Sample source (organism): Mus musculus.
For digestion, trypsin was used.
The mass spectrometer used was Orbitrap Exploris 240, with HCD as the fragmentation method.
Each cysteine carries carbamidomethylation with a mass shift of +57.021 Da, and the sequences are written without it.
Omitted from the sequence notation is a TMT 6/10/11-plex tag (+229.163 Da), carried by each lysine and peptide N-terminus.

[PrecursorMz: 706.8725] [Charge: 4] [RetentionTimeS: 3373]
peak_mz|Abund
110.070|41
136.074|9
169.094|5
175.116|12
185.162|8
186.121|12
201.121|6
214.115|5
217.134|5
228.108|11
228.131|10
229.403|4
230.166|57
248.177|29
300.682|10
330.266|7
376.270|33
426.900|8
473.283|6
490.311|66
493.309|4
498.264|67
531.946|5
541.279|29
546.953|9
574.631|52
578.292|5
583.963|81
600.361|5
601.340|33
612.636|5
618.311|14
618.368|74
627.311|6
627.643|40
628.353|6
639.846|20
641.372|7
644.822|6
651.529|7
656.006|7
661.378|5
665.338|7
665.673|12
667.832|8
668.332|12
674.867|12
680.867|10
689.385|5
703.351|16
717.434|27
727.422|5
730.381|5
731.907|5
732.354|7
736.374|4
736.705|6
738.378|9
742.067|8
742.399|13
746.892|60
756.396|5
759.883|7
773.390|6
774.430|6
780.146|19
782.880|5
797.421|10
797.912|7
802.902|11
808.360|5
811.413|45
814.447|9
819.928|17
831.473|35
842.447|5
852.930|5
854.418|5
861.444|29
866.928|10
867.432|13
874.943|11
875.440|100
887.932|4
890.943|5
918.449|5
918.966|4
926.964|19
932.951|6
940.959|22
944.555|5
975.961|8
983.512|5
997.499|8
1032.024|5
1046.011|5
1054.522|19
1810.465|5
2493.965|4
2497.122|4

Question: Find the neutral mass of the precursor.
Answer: 2823.461 Da, where the mass equals 4 times (m/z − 1.00728).

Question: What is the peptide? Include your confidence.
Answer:
#1 GRMSMKEVDEQMLNVQNK, confident

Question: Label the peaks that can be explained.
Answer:
NV-CO internal	186.121
NV internal	214.115
LN internal	228.131
whole tag	230.166
y1	376.270
b7+++	426.900
y2-NH3	473.283
y2	490.311
b9+++	498.264
b10+++	541.279
b11+++	583.963
y3-H2O	600.361
y3-NH3	601.340
y3	618.368
b12+++	627.643
b7++	639.846
b13+++	665.338
b13+++ iso1	665.673
b8-NH3++	680.867
b8++	689.385
b14+++	703.351
y4	717.434
b15+++	736.374
b15+++ iso1	736.705
b9-NH3++	738.378
b9++	746.892
b10-NH3++	802.902
b10++	811.413
y5-NH3	814.447
y5	831.473
b11-NH3++	866.928
b11-NH3++ iso1	867.432
b11++	875.440
b12++	940.959
y6	944.555
b13++	997.499
b14-NH3++	1046.011
b14++	1054.522

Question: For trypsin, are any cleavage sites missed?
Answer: Cleavage was missed after R2 and K6, for a total of 2.

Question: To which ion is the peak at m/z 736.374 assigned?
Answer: At m/z 736.374: b15+++, corresponding to the first 15 residues (GRMSMKEVDEQMLNV), charge 3+.